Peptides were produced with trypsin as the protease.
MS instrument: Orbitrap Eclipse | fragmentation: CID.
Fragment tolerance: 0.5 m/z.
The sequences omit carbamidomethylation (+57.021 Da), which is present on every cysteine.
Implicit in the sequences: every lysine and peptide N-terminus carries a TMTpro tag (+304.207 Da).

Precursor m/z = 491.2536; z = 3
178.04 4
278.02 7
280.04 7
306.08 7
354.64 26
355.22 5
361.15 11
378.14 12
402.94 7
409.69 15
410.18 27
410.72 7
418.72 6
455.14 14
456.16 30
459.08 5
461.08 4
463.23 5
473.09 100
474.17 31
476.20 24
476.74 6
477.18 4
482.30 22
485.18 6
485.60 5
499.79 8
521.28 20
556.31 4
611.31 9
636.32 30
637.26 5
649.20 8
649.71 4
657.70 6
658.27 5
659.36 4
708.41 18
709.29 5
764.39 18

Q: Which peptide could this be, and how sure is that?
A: TDDQPHLGER
Chance of being right: 0.99

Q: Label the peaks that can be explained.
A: 306.08 [y5++], 354.64 [y6++], 361.15 [y3], 409.69 [y7-H2O++], 418.72 [y7++], 476.20 [y8++], 499.79 [b6++], 521.28 [b2], 556.31 [b7++], 611.31 [y5], 636.32 [b3], 637.26 [b3 iso1], 708.41 [y6], 709.29 [y6 iso1], 764.39 [b4]